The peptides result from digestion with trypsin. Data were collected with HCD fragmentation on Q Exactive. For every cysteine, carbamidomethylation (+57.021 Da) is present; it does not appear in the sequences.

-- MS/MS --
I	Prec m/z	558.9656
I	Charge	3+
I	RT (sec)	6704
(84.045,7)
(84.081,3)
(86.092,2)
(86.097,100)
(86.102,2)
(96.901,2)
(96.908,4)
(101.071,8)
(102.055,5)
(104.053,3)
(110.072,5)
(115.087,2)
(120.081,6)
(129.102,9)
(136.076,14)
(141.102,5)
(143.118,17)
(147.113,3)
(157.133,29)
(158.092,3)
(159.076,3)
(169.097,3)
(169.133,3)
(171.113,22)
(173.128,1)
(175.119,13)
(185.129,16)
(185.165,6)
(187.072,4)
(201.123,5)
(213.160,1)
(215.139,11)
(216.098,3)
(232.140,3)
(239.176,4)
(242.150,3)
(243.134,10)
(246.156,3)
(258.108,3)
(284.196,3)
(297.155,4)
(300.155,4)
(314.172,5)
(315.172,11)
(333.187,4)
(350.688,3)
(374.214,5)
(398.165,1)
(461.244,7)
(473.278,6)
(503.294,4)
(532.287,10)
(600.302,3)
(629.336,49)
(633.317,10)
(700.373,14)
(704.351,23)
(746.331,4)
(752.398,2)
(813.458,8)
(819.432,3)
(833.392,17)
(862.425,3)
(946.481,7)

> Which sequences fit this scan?
AIENTAYVIAPAQTGR 99%

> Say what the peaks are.
86.097  L/I immonium
629.336  y6
157.133  a2
185.129  b2
700.373  y7
136.076  Y immonium
175.119  y1
315.172  y6^2
215.139  internal IE-CO
532.287  y5
243.134  internal IE
813.458  y8
101.071  Q immonium
84.045  E-H2O immonium
461.244  y4
185.165  internal VI-CO
141.102  internal AP-CO
102.055  E immonium
314.172  b3
297.155  internal PAQ
333.187  y3
746.331  b7-NH3
169.097  internal AP
216.098  internal NT
232.140  y2
159.076  internal TG
600.302  b6
158.092  y1-NH3
350.688  y7^2
862.425  b8
213.160  internal VI
Likely co-fragmented peptide: VALEACVQAR [z=2] - b2 171.113, y2 246.156, b3 284.196, y3 374.214, y5 633.317, y6 704.351, y7 833.392, y8 946.481